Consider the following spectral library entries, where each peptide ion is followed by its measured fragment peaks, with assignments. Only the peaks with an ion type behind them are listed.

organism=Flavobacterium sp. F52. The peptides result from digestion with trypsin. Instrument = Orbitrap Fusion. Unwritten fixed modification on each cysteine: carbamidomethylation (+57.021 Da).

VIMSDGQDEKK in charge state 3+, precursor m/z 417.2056
404.2494 <15> y3
410.1951 <15> y7 2+
453.7096 <34> y8 2+
510.2249 <13> y9-H2O 2+
519.2313 <100> y9 2+
519.2737 <7> y4
566.7729 <3> y10-H2O 2+
575.7697 <21> y10 2+
630.3091 <5> y5-NH3
647.3306 <5> y5
704.3540 <23> y6
819.3807 <41> y7
888.4035 <4> y8-H2O
889.3964 <4> y8-NH3
906.4100 <92> y8
P(correct): 0.99

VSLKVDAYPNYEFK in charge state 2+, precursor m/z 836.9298
282.1785 <13> b3-H2O
294.1791 <30> y2
423.2197 <11> y3
428.2807 <25> b4
527.3508 <71> b5
586.2776 <13> y4
642.3810 <40> b6
681.3481 <13> b12-H2O 2+
687.3350 <58> y11 2+
687.8404 <70> y11 2+ isotope
690.3484 <13> b12 2+
743.8776 <58> y12 2+
797.3797 <100> y6
827.9279 <26> p-H2O 2+
876.4841 <49> b8
960.4409 <44> y7
1031.4678 <18> y8
1032.4700 <19> y8 isotope
1146.5045 <78> y9
1245.5863 <22> y10
P(correct): 0.99

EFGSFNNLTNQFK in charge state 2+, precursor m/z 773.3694
249.1227 <18> a2
259.1118 <13> b2-H2O
277.1190 <18> b2
294.1805 <15> y2
334.1417 <12> b3
376.1577 <23> internal FNN
403.1616 <31> b4-H2O
421.1718 <14> b4
422.2353 <22> y3
536.2817 <50> y4
550.2256 <21> b5-H2O
554.7745 <11> y9-NH3 2+
563.2868 <18> y9 2+
619.3156 <12> y5-H2O
635.3123 <15> y11 2+
637.3296 <100> y5
700.3394 <14> y12-NH3 2+
708.8503 <22> y12 2+
732.3937 <10> y6-H2O
750.4100 <50> y6
764.8597 <51> p-NH3 2+
778.3090 <15> b7-H2O
847.4270 <11> y7-NH3
864.4528 <48> y7
892.3946 <12> b8-NH3
978.4997 <60> y8
1108.5468 <15> y9-NH3
1125.5629 <17> y9
1126.5692 <21> y9 isotope
1269.6096 <16> y11
P(correct): 0.99

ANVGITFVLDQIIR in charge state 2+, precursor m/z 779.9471
257.1601 <6> a3
285.1544 <16> b3
325.1497 <11> b4-NH3
342.1778 <50> b4
427.2652 <29> a5
438.2317 <21> b5-NH3
455.2606 <26> b5
529.3412 <10> y4
538.2953 <13> b6-H2O
539.2833 <22> b6-NH3
556.3046 <12> b6
609.3553 <5> y10 2+
644.3720 <42> y5
678.4014 <6> y12-H2O 2+
685.3701 <9> b7-H2O
687.4130 <20> y12 2+
703.3710 <12> b7
757.4526 <86> y6
770.9388 <12> p-H2O 2+
785.4149 <7> b8-NH3
802.4400 <11> b8
856.5209 <73> y7
986.5535 <11> y8-NH3
1003.5909 <72> y8
1104.6366 <100> y9
1217.7250 <7> y10
1274.7456 <27> y11
P(correct): 0.99

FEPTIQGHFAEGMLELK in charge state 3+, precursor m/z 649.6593
249.1247 <9> a2
260.2004 <2> y2
277.1199 <11> b2
374.1702 <2> b3
389.2440 <3> y3
440.2508 <2> internal PTIQ
557.6213 <68> y15 3+
634.3307 <2> internal PTIQGH
643.6544 <3> p-H2O 3+
671.3324 <1> y12-H2O 2+
680.3381 <3> y12 2+
680.8419 <3> y12 2+ isotope
690.3826 <2> y6
736.8785 <7> y13 2+
778.3934 <2> y14-H2O 2+
787.4030 <8> y14 2+
787.9055 <12> y14 2+ isotope
819.4202 <1> y7
826.9308 <3> y15-H2O 2+
827.4212 <4> y15-NH3 2+
835.9306 <82> y15 2+
836.4313 <100> y15 2+ isotope
890.4592 <4> y8
891.4441 <2> y16-H2O 2+
891.9553 <3> y16-NH3 2+
900.4446 <2> y16 2+
900.9500 <2> b16 2+
1037.5355 <2> y9
P(correct): 0.99